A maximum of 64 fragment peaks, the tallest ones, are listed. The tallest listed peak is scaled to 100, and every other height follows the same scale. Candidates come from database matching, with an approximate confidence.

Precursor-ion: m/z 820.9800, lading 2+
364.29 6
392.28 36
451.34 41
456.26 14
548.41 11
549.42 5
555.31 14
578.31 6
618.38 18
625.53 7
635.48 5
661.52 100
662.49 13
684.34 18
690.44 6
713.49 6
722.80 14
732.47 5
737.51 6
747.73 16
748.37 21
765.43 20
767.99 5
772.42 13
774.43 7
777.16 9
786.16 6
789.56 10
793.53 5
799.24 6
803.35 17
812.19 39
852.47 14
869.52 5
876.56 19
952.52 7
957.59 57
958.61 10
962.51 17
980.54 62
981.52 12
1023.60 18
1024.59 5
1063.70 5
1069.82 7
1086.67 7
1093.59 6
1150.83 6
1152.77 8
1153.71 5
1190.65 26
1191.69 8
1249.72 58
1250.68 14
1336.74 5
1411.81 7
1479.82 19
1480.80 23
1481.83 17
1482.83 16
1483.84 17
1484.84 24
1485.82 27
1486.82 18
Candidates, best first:
- (+304.21)-SPEFSQPLK(+304.21) (99%)
Modified residues: a TMTpro tag on the N-terminus and a TMTpro tag on K9 | Formula: C63[13C]14H123N13[15N]4O21 | Calculated monoisotopic mass: 1639.9431 Da | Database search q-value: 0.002 | From protein: Thioredoxin-related transmembrane protein 1 (Tmx1, A0A8I6A1Z5) | Precursor neutral mass: 1639.945 Da
Fragment assignments:
364.29 6 <a1>
392.28 36 <b1>
451.34 41 <y1>
456.26 14 <?>
548.41 11 <?>
549.42 5 <?>
555.31 14 <?>
578.31 6 <?>
618.38 18 <b3>
625.53 7 <y8++>
635.48 5 <?>
661.52 100 <y3>
662.49 13 <y3 iso1>
684.34 18 <?>
690.44 6 <?>
713.49 6 <?>
722.80 14 <?>
732.47 5 <?>
737.51 6 <a4>
747.73 16 <?>
748.37 21 <?>
765.43 20 <b4>
767.99 5 <?>
772.42 13 <y4-NH3>
774.43 7 <?>
777.16 9 <?>
786.16 6 <?>
789.56 10 <y4>
793.53 5 <?>
799.24 6 <?>
803.35 17 <?>
812.19 39 <p-H2O++>
852.47 14 <b5>
869.52 5 <?>
876.56 19 <y5>
952.52 7 <a6>
957.59 57 <?>
958.61 10 <?>
962.51 17 <b6-H2O>
980.54 62 <b6>
981.52 12 <b6 iso1>
1023.60 18 <y6>
1024.59 5 <y6 iso1>
1063.70 5 <?>
1069.82 7 <?>
1086.67 7 <?>
1093.59 6 <?>
1150.83 6 <?>
1152.77 8 <y7>
1153.71 5 <y7 iso1>
1190.65 26 <b8>
1191.69 8 <b8 iso1>
1249.72 58 <y8>
1250.68 14 <y8 iso1>
1336.74 5 <?>
1411.81 7 <?>
1479.82 19 <?>
1480.80 23 <?>
1481.83 17 <?>
1482.83 16 <?>
1483.84 17 <?>
1484.84 24 <?>
1485.82 27 <?>
1486.82 18 <?>

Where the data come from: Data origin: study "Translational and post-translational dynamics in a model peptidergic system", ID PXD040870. The analysed material came from Rattus norvegicus. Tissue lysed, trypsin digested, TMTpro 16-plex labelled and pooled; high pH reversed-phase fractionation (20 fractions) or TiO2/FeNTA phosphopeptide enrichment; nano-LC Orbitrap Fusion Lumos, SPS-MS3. Experimental condition: strain: Sprague Dawley; material: supraoptic nucleus (neuronal cell bodies); group: treatments mixed within TMT plex: control and 48 h water deprivation; fraction: 12. Peptides were generated by digestion with trypsin. Mass spectrometer: Orbitrap Fusion Lumos. Fragmentation method: CID. Fragment masses are of low resolution, good to about 0.5 m/z.